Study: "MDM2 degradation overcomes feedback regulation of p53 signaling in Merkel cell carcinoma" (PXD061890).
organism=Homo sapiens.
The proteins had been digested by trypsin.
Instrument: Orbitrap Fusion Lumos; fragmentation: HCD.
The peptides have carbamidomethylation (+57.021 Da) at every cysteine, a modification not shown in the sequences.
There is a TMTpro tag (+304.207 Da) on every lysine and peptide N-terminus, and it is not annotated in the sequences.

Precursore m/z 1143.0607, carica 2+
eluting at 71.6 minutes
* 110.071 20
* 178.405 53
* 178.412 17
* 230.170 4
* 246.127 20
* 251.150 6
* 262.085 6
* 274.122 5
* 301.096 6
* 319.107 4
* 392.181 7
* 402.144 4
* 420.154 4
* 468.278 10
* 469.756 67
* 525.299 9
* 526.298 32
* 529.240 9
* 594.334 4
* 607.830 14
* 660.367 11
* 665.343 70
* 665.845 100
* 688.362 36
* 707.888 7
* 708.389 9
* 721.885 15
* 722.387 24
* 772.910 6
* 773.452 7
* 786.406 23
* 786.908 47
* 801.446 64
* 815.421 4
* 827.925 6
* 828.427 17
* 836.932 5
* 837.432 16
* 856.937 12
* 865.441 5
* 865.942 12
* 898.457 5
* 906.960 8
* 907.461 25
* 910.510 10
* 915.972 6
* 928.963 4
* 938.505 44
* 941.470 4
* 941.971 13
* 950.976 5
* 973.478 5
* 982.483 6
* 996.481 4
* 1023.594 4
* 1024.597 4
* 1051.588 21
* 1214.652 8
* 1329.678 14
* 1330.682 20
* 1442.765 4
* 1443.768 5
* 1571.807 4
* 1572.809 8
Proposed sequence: YGYIHLYDLETGTCIY
Confidence: very high
Next best: none
PTMs: only the fixed ones
Elemental formula: C100[13C]7H154N20[15N]2O31S
Calculated monoisotopic mass: 2284.1047 Da
Precursor error: +1.0 ppm
Cleavages seen: 13 of 15
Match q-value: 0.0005
From protein: Clathrin heavy chain 1 (CLTC, Q00610)
Location: 279-294
Species: Homo sapiens
Termini: one end was not made by the enzyme
Fragment annotation: 665.845 -> b(8) 2+ 13C | 665.343 -> b(8) 2+ | 801.446 -> b(4) | 938.505 -> b(5) | 688.362 -> b(3) | 722.387 -> b(9) 2+ 13C | 786.406 -> b(10) 2+ | 1051.588 -> b(6) | 1330.682 -> b(8) 13C | 110.071 -> Imm-H | 721.885 -> b(9) 2+ | 1329.678 -> b(8) | 660.367 -> a(3) | 468.278 -> b(1) | 910.510 -> a(5) | 525.299 -> b(2) | 529.240 -> HLYD internal | 906.960 -> b(13)-H2O 2+ | 1214.652 -> b(7) | 392.181 -> LYD internal | 773.452 -> a(4) | 827.925 -> b(11)-H2O 2+ | 915.972 -> b(13) 2+ | 301.096 -> GTC-H2O internal | 865.441 -> b(12) 2+ | 1443.768 -> b(9) 13C | 836.932 -> b(11) 2+ | 1442.765 -> b(9) | 420.154 -> TGTC internal | 1024.597 -> a(6) 13C | 319.107 -> GTC internal | 1571.807 -> b(10) | 1023.594 -> a(6)